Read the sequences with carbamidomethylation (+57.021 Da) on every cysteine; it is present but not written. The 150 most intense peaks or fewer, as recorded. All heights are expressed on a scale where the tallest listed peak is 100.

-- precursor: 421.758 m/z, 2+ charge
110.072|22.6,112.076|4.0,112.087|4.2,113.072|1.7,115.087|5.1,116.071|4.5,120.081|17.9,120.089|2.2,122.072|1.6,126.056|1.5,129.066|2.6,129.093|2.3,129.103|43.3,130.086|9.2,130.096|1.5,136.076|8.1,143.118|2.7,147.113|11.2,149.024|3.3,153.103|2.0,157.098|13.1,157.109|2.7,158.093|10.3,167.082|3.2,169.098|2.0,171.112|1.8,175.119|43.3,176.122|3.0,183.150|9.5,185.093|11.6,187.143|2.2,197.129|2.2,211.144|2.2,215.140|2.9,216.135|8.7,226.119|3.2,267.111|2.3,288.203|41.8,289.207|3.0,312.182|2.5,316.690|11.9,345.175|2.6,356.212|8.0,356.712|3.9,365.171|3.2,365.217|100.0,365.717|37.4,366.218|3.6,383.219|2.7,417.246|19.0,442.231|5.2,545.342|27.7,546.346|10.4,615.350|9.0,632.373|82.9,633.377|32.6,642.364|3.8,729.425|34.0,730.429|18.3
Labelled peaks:
y1	175.119
y2	288.203
y3	417.246
y4	545.342
y5	632.373
y5++	316.690
y6	729.425
y6++	365.217
b2	211.144
y1-H2O	157.109
y1-NH3	158.093
y5-NH3	615.350
y6-H2O++	356.212
a2	183.150
int PS-CO	157.098
int PS-H2O	167.082
int PS	185.093
int SK	216.135
int SKE	345.175
int PSKE	442.231
immonium R-NH3	112.087
y1 iso1	176.122
y2 iso1	289.207
y6-H2O++ iso1	356.712
y6++ iso1	365.717
y6++ iso2	366.218
y4 iso1	546.346
y5 iso1	633.377
y6 iso1	730.429
Peptide matches: {"IPSKELR": "very strong"}
Theoretical neutral mass: 841.5022 Da; Matched intensity: 76%; Backbone bonds with an ion: 6 of 6; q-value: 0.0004; Neutral mass: 841.501 Da

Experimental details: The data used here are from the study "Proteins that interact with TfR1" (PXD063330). The biological material was derived from Homo sapiens. Conditions of this sample: material: cell lysate immunoprecipitate; genotype: stable Flag-TfR1 expression; treatment: anti-Flag pull-down (bait Flag-TfR1); extract: anti-Flag immunoprecipitation, gel-excised tryptic digest. Enzyme used for proteolysis: trypsin. The instrument in this experiment was Q Exactive; ions were fragmented by HCD.